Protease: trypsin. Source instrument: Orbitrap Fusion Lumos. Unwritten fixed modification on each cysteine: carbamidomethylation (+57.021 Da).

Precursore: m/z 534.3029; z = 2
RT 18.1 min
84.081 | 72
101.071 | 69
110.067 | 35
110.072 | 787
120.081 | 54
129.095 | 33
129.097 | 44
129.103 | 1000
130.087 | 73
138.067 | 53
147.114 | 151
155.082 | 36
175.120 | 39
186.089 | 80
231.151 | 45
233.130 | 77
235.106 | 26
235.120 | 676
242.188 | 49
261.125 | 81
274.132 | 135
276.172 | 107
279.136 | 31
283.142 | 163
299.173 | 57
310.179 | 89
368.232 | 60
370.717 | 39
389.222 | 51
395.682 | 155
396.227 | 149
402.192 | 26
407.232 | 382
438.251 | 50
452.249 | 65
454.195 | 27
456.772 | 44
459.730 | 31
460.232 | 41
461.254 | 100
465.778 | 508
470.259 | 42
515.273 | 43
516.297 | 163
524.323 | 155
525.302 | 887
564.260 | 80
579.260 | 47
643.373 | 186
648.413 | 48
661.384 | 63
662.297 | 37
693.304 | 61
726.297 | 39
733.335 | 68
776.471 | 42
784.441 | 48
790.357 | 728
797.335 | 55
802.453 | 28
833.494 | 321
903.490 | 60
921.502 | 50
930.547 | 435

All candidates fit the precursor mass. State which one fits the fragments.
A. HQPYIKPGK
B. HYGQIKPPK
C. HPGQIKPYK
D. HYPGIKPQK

Option C.

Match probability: 0.99
Interpreted peaks: 147.11 y1, 310.18 y2, 407.23 y3, 648.41 y5, 776.47 y6, 833.49 y7, 930.55 y8, 465.78 y8²⁺, 235.12 b2, 661.38 b6, 921.50 b8, 461.25 b8²⁺, 129.10 y1-H2O, 130.09 y1-NH3, 389.22 y3-H2O, 274.13 b3-H2O, 402.19 b4-H2O, 515.27 b5-H2O, 643.37 b6-H2O, 370.72 b7-H2O²⁺, 903.49 b8-H2O, 452.25 b8-H2O²⁺, 525.30 parent-H2O²⁺, 155.08 internal PG, 186.09 internal GQ, 233.13 internal PY-CO, 242.19 internal IK, 261.13 internal PY, 283.14 internal PGQ, 299.17 internal GQI, 396.23 internal PGQI, 524.32 internal PGQIK, 84.08 imm K-NH3, 101.07 imm Q, 110.07 imm H